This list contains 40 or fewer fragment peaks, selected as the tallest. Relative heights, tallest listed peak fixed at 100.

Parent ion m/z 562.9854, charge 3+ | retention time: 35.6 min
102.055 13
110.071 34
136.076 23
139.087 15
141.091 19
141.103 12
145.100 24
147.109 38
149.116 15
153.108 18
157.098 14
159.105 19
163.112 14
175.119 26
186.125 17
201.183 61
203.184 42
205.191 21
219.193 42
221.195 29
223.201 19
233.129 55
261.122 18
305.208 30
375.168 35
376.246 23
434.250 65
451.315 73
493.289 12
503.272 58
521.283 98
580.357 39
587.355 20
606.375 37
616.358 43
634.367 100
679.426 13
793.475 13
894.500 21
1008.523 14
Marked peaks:
imm. E 102.055
imm. Y 136.076
PY internal 261.122
intact tag 305.208
b1 434.250
y1 451.315
a2 493.289
b2-H2O 503.272
b2 521.283
y2 580.357
a3 606.375
b3-H2O 616.358
b3 634.367
y3 679.426
b6 1008.523
Suggested sequence: (+304.21)-ESLPYNVEK(+304.21)
Confidence in the match: 0.99
Monoisotopic mass: 1685.9450 Da
Precursor error: -6.3 ppm
Matched intensity: 50%
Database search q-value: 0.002

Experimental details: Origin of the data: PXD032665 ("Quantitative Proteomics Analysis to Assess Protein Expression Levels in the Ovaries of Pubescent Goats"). This sample is of Capra hircus origin. Recorded for this sample: strain: Anhui white goat; material: ovary; itraq mix: prepubertal and pubertal ovaries. The protease here was trypsin. Acquired on Q Exactive HF.